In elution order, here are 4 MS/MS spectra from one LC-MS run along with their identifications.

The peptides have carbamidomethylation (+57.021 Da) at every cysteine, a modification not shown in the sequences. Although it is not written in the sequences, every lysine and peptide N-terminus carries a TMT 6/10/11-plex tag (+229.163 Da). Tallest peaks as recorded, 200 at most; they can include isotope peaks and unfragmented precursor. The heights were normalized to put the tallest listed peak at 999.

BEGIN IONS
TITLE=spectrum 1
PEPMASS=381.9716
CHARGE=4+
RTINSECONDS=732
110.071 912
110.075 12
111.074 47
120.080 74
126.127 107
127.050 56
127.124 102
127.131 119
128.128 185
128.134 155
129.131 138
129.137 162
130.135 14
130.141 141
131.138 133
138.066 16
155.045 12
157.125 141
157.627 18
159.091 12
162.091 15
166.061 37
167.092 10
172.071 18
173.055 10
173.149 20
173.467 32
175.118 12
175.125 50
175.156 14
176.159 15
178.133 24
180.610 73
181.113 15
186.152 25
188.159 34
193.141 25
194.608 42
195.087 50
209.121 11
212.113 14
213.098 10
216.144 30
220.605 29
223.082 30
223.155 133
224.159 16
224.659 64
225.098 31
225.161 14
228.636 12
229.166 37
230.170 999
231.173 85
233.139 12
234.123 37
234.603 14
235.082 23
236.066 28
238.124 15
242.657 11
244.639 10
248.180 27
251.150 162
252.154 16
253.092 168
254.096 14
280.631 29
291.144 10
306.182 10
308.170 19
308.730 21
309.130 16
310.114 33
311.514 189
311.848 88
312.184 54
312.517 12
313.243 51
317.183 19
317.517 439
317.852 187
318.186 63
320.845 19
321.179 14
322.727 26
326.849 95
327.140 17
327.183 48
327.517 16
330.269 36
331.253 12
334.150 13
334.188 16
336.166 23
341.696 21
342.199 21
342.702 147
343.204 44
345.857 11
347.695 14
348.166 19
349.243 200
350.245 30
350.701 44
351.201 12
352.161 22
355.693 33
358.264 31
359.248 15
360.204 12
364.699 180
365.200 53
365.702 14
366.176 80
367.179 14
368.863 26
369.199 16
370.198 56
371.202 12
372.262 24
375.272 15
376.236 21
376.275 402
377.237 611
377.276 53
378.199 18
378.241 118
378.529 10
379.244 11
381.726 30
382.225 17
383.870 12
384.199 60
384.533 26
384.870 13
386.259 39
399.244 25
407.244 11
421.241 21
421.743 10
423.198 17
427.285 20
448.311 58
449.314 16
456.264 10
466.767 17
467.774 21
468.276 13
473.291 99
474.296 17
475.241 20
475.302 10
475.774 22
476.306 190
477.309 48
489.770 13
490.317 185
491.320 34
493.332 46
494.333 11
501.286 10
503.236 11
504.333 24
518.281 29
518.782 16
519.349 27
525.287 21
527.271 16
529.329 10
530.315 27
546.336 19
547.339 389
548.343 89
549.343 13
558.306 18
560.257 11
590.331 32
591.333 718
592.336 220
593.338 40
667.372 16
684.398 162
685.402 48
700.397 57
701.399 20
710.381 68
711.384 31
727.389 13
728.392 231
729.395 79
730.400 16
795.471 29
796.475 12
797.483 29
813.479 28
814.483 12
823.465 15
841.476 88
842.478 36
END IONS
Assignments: 376.275 = y1, 490.317 = y2, 547.339 = y3, 684.398 = y4, 342.702 = y4^2, 797.483 = y5, 399.244 = y5^2, 467.774 = y6^2, 525.287 = y7^2, 377.237 = b1, 476.306 = b2, 591.333 = b3, 728.392 = b4, 364.699 = b4^2, 841.476 = b5, 421.241 = b5^2, 489.770 = b6^2, 326.849 = b6^3, 518.281 = b7^2, 345.857 = b7^3, 383.870 = b8^3, 358.264 = y1-H2O, 359.248 = y1-NH3, 473.291 = y2-NH3, 529.329 = y3-H2O, 530.315 = y3-NH3, 667.372 = y4-NH3, 334.188 = y4-NH3^2, 710.381 = b4-H2O, 355.693 = b4-H2O^2, 823.465 = b5-H2O, 349.243 = a1, 448.311 = a2, 700.397 = a4, 813.479 = a5, 167.092 = int. HG-CO, 172.071 = int. GN, 195.087 = int. HG, 223.155 = int. HL-CO, 225.098 = int. DH-CO, 251.150 = int. HL, 253.092 = int. DH, 308.170 = int. LHG, 309.130 = int. HGN, 352.161 = int. VDH, 366.176 = int. DHL, 503.236 = int. DHLH, 110.071 = imm. H, 120.080 = imm. F, 230.170 = tag ion, 126.127 = tag reporter, 127.124 = tag reporter, 127.131 = tag reporter, 128.128 = tag reporter, 128.134 = tag reporter, 129.131 = tag reporter, 129.137 = tag reporter, 130.135 = tag reporter, 130.141 = tag reporter, 131.138 = tag reporter, 111.074 = imm. H iso1, 224.159 = int. HL-CO iso1, 231.173 = tag ion iso1, 252.154 = int. HL iso1, 254.096 = int. DH iso1, 327.183 = b6^3 iso1, 327.517 = b6^3 iso2, 343.204 = y4^2 iso1, 350.245 = a1 iso1, 365.200 = b4^2 iso1, 365.702 = b4^2 iso2, 367.179 = int. DHL iso1, 377.276 = y1 iso1, 378.241 = b1 iso1, 379.244 = b1 iso2, 421.743 = b5^2 iso1, 449.314 = a2 iso1, 468.276 = y6^2 iso1, 474.296 = y2-NH3 iso1, 475.302 = y2-NH3 iso2, 477.309 = b2 iso1, 491.320 = y2 iso1, 518.782 = b7^2 iso1, 548.343 = y3 iso1, 549.343 = y3 iso2, 592.336 = b3 iso1, 593.338 = b3 iso2, 685.402 = y4 iso1, 701.399 = a4 iso1, 711.384 = b4-H2O iso1, 729.395 = b4 iso1, 730.400 = b4 iso2, 814.483 = a5 iso1, 842.478 = b5 iso1
Putative peptide: FVDHLHGNK (confidence 0.99)
Monoisotopic mass: 1523.8614 Da | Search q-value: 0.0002 | Protein's organism: Chaetomium thermophilum

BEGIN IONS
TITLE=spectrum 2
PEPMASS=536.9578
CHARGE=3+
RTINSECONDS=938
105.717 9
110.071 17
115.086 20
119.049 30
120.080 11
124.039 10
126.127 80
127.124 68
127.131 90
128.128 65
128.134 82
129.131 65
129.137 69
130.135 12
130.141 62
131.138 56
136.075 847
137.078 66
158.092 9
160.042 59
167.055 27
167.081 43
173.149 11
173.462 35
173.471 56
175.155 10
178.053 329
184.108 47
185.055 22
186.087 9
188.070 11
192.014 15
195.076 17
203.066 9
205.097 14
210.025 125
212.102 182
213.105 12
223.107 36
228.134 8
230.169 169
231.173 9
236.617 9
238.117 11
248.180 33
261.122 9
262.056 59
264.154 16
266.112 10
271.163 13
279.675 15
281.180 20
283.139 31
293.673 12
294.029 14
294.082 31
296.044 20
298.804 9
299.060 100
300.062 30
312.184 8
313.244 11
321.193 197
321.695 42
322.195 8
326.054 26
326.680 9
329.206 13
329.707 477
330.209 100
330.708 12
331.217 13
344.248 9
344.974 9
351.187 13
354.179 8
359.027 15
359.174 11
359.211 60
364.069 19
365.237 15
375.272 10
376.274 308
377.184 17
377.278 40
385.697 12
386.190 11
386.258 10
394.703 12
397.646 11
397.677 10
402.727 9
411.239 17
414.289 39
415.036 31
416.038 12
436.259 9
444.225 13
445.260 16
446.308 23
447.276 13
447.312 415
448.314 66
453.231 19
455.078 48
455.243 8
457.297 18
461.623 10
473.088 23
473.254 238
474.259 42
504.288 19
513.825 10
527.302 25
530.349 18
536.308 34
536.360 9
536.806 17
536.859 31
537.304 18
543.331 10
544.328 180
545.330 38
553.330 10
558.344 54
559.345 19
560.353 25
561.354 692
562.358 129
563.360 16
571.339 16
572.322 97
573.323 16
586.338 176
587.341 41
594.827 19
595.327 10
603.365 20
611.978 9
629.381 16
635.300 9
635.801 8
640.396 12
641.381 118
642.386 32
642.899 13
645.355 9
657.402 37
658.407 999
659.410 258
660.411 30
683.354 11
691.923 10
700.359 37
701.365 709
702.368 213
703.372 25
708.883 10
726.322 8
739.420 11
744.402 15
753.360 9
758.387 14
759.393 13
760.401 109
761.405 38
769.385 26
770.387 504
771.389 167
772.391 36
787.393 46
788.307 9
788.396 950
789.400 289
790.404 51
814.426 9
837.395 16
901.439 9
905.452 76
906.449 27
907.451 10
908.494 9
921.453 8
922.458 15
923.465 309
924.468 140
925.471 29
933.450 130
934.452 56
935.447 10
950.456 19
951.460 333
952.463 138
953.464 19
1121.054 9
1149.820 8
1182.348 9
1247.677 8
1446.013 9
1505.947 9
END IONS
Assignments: 376.274 = y1, 447.312 = y2, 561.354 = y3, 281.180 = y3^2, 658.407 = y4, 329.707 = y4^2, 411.239 = y5^2, 908.494 = y6, 359.211 = b1, 473.254 = b2, 586.338 = b3, 701.365 = b4, 788.396 = b5, 951.460 = b6, 544.328 = y3-NH3, 640.396 = y4-H2O, 641.381 = y4-NH3, 321.193 = y4-NH3^2, 402.727 = y5-NH3^2, 455.243 = b2-H2O, 683.354 = b4-H2O, 770.387 = b5-H2O, 933.450 = b6-H2O, 331.217 = a1, 445.260 = a2, 558.344 = a3, 760.401 = a5, 923.465 = a6, 158.092 = int. NA-CO, 184.108 = int. PN-CO, 185.055 = int. DS-H2O, 186.087 = int. NA, 203.066 = int. DS, 212.102 = int. PN, 228.134 = int. NL, 261.122 = int. YP, 283.139 = int. PNA, 136.075 = imm. Y, 230.169 = tag ion, 126.127 = tag reporter, 127.124 = tag reporter, 127.131 = tag reporter, 128.128 = tag reporter, 128.134 = tag reporter, 129.131 = tag reporter, 129.137 = tag reporter, 130.135 = tag reporter, 130.141 = tag reporter, 131.138 = tag reporter, 137.078 = imm. Y iso1, 213.105 = int. PN iso1, 231.173 = tag ion iso1, 321.695 = y4-NH3^2 iso1, 322.195 = y4-NH3^2 iso2, 330.209 = y4^2 iso1, 330.708 = y4^2 iso2, 377.278 = y1 iso1, 448.314 = y2 iso1, 474.259 = b2 iso1, 545.330 = y3-NH3 iso1, 559.345 = a3 iso1, 562.358 = y3 iso1, 563.360 = y3 iso2, 587.341 = b3 iso1, 642.386 = y4-NH3 iso1, 659.410 = y4 iso1, 660.411 = y4 iso2, 702.368 = b4 iso1, 703.372 = b4 iso2, 761.405 = a5 iso1, 771.389 = b5-H2O iso1, 772.391 = b5-H2O iso2, 789.400 = b5 iso1, 790.404 = b5 iso2, 924.468 = a6 iso1, 925.471 = a6 iso2, 934.452 = b6-H2O iso1, 952.463 = b6 iso1, 953.464 = b6 iso2
Putative peptide: ENLDSYPNAK (confidence 0.99)
Monoisotopic mass: 1607.8561 Da | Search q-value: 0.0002 | Protein's organism: Chaetomium thermophilum

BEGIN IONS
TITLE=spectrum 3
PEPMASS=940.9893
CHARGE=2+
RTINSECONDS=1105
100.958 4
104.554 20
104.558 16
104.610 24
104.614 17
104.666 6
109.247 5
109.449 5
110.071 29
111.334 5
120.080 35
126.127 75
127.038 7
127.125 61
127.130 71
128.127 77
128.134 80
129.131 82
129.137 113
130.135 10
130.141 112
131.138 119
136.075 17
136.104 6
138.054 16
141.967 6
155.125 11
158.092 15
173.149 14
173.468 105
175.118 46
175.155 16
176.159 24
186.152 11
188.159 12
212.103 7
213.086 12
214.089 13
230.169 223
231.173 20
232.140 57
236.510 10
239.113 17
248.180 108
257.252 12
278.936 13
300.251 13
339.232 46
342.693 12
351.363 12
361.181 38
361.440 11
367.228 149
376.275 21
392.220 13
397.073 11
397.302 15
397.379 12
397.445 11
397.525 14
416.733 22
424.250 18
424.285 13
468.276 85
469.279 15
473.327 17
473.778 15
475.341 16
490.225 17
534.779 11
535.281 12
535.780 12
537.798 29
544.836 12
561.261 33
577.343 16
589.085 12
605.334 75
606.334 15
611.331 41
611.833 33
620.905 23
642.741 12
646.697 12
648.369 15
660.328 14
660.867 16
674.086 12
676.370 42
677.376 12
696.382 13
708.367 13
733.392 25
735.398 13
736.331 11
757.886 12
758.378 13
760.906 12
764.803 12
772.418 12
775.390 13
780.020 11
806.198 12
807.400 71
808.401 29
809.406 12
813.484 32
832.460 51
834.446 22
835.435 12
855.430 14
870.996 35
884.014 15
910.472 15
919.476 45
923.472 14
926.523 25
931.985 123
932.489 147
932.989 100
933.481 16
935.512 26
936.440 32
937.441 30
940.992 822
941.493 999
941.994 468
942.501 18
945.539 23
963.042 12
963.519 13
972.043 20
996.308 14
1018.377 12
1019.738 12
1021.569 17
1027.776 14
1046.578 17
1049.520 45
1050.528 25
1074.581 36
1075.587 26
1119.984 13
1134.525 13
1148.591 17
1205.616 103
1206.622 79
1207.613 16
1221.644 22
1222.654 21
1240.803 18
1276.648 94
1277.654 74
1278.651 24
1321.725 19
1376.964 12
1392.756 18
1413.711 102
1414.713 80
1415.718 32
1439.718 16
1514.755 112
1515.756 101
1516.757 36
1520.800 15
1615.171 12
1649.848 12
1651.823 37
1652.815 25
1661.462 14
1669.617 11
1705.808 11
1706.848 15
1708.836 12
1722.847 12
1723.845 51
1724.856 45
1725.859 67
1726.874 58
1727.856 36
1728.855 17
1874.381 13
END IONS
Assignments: 175.118 = y1, 232.140 = y2, 361.181 = y3, 490.225 = y4, 561.261 = y5, 660.328 = y6, 807.400 = y7, 936.440 = y8, 1049.520 = y9, 1148.591 = y10, 1205.616 = y11, 1276.648 = y12, 1413.711 = y13, 1514.755 = y14, 757.886 = y14^2, 367.228 = b1, 468.276 = b2, 605.334 = b3, 676.370 = b4, 733.392 = b5, 832.460 = b6, 945.539 = b7, 1074.581 = b8, 537.798 = b8^2, 1221.644 = b9, 611.331 = b9^2, 660.867 = b10^2, 696.382 = b11^2, 1520.800 = b12, 760.906 = b12^2, 1649.848 = b13, 158.092 = y1-NH3, 339.232 = a1, 577.343 = a3, 931.985 = parent-H2O^2, 940.992 = parent^2, 239.113 = int. TH, 110.071 = imm. H, 120.080 = imm. F, 230.169 = tag ion, 126.127 = tag reporter, 127.125 = tag reporter, 127.130 = tag reporter, 128.127 = tag reporter, 128.134 = tag reporter, 129.131 = tag reporter, 129.137 = tag reporter, 130.135 = tag reporter, 130.141 = tag reporter, 131.138 = tag reporter, 231.173 = tag ion iso1, 469.279 = b2 iso1, 606.334 = b3 iso1, 611.833 = b9^2 iso1, 677.376 = b4 iso1, 808.401 = y7 iso1, 809.406 = y7 iso2, 932.489 = parent-H2O^2 iso1, 932.989 = parent-H2O^2 iso2, 937.441 = y8 iso1, 941.493 = parent^2 iso1, 941.994 = parent^2 iso2, 942.501 = parent^2 iso3, 1050.528 = y9 iso1, 1075.587 = b8 iso1, 1206.622 = y11 iso1, 1222.654 = b9 iso1, 1277.654 = y12 iso1, 1278.651 = y12 iso2, 1414.713 = y13 iso1, 1415.718 = y13 iso2, 1515.756 = y14 iso1, 1516.757 = y14 iso2
Putative peptide: HTHAGVLEFVAEEGR (confidence 0.99)
Monoisotopic mass: 1879.9743 Da | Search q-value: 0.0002 | Protein's organism: Chaetomium thermophilum

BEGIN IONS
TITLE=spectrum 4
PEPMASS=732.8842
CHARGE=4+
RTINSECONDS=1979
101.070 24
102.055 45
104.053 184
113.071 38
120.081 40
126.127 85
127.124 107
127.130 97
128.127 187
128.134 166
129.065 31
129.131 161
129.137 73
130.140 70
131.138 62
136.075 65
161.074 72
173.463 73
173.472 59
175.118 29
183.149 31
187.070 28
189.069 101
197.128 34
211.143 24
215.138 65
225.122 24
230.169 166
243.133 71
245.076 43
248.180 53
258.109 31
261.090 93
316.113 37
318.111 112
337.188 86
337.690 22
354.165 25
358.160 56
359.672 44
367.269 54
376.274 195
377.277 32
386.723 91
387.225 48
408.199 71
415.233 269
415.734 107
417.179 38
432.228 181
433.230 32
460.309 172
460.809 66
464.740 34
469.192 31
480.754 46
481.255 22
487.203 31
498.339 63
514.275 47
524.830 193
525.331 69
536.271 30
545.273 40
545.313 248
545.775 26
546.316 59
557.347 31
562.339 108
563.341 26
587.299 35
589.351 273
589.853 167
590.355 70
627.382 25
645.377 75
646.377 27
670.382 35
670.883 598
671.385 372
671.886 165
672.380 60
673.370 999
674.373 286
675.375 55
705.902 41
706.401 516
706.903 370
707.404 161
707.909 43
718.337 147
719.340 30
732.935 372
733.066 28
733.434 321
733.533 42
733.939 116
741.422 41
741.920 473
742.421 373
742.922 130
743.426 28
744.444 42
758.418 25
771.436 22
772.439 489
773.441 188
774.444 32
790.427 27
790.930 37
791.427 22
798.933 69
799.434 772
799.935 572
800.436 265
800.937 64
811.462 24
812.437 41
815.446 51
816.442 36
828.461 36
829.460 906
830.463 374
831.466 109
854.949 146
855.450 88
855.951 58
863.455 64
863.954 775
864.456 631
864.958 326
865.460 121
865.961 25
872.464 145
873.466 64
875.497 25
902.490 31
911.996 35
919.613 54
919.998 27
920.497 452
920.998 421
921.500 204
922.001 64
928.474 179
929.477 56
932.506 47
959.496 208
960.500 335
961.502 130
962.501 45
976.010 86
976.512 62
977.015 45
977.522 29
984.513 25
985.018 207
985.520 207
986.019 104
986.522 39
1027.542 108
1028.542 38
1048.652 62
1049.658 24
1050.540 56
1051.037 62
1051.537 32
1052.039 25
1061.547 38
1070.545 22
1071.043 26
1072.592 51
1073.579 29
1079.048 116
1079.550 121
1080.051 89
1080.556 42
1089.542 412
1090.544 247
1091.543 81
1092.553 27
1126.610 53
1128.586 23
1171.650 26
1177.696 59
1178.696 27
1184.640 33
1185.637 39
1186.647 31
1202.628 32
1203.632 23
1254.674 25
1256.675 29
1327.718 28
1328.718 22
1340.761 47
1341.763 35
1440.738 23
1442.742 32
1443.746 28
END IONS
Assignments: 376.274 = y1, 367.269 = y2^2, 919.613 = y3, 460.309 = y3^2, 1048.652 = y4, 524.830 = y4^2, 1177.696 = y5, 589.351 = y5^2, 1340.761 = y6, 670.883 = y6^2, 706.401 = y7^2, 741.920 = y8^2, 799.434 = y9^2, 863.954 = y10^2, 920.497 = y11^2, 985.018 = y12^2, 1050.540 = y13^2, 1079.048 = y14^2, 1128.586 = y15^2, 432.228 = b2, 545.313 = b3, 673.370 = b4, 772.439 = b5, 829.460 = b6, 960.500 = b7, 1089.542 = b8, 1202.628 = b9, 790.427 = y9-H2O^2, 854.949 = y10-H2O^2, 976.010 = y12-H2O^2, 1070.545 = y14-NH3^2, 812.437 = b6-NH3, 645.377 = a4, 744.444 = a5, 932.506 = a7, 1061.547 = a8, 161.074 = int. GM-CO, 187.070 = int. DA, 189.069 = int. GM, 215.138 = int. EL-CO, 225.122 = int. EL-H2O, 243.133 = int. EL, 245.076 = int. ED, 258.109 = int. DAA, 261.090 = int. ME, 316.113 = int. EDA, 318.111 = int. GME, 358.160 = int. LED, 417.179 = int. VGME, 487.203 = int. ELED, 101.070 = imm. Q, 102.055 = imm. E, 104.053 = imm. M, 136.075 = imm. Y, 230.169 = tag ion, 126.127 = tag reporter, 127.124 = tag reporter, 127.130 = tag reporter, 128.127 = tag reporter, 128.134 = tag reporter, 129.131 = tag reporter, 129.137 = tag reporter, 130.140 = tag reporter, 131.138 = tag reporter, 377.277 = y1 iso1, 433.230 = b2 iso1, 460.809 = y3^2 iso1, 525.331 = y4^2 iso1, 546.316 = b3 iso1, 589.853 = y5^2 iso1, 590.355 = y5^2 iso2, 646.377 = a4 iso1, 671.385 = y6^2 iso1, 671.886 = y6^2 iso2, 674.373 = b4 iso1, 675.375 = b4 iso2, 706.903 = y7^2 iso1, 707.404 = y7^2 iso2, 707.909 = y7^2 iso3, 742.421 = y8^2 iso1, 742.922 = y8^2 iso2, 743.426 = y8^2 iso3, 773.441 = b5 iso1, 774.444 = b5 iso2, 790.930 = y9-H2O^2 iso1, 791.427 = y9-H2O^2 iso2, 799.935 = y9^2 iso1, 800.436 = y9^2 iso2, 800.937 = y9^2 iso3, 830.463 = b6 iso1, 831.466 = b6 iso2, 855.450 = y10-H2O^2 iso1, 855.951 = y10-H2O^2 iso2, 864.456 = y10^2 iso1, 864.958 = y10^2 iso2, 865.460 = y10^2 iso3, 920.998 = y11^2 iso1, 921.500 = y11^2 iso2, 922.001 = y11^2 iso3, 961.502 = b7 iso1, 962.501 = b7 iso2, 976.512 = y12-H2O^2 iso1, 977.015 = y12-H2O^2 iso2, 977.522 = y12-H2O^2 iso3, 985.520 = y12^2 iso1, 986.019 = y12^2 iso2, 986.522 = y12^2 iso3, 1049.658 = y4 iso1, 1051.037 = y13^2 iso1, 1051.537 = y13^2 iso2, 1052.039 = y13^2 iso3, 1071.043 = y14-NH3^2 iso1, 1079.550 = y14^2 iso1, 1080.051 = y14^2 iso2, 1080.556 = y14^2 iso3, 1090.544 = b8 iso1, 1091.543 = b8 iso2, 1092.553 = b8 iso3, 1178.696 = y5 iso1, 1203.632 = b9 iso1, 1341.763 = y6 iso1
Putative peptide: SDLQVGMELEDAAYEEWKK (confidence 0.99)
Monoisotopic mass: 2927.5195 Da | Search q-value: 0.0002 | Protein's organism: Chaetomium thermophilum
Likely interfering peptide: ENNMPIVVLSGGMEPIIR [z=3] - 175.118 = y1, 498.339 = y4, 587.299 = b3, 627.382 = y5, 718.337 = b4, 758.418 = y6, 815.446 = y7, 872.464 = y8, 928.474 = b6, 959.496 = y9, 1027.542 = b7, 1126.610 = b8, 1171.650 = y11

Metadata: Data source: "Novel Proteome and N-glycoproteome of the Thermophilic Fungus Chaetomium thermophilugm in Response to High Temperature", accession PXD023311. This one is from Thermochaetoides thermophila. Sample conditions: strain: CGMCC 3.17990; material: mycelium; medium: CCM medium; time: 3 days growth; temperature: 30, 50 and 55 °C mixed in one TMT set; fraction: 10. The proteins were cleaved with trypsin. Spectra were recorded on Q Exactive Plus using HCD fragmentation.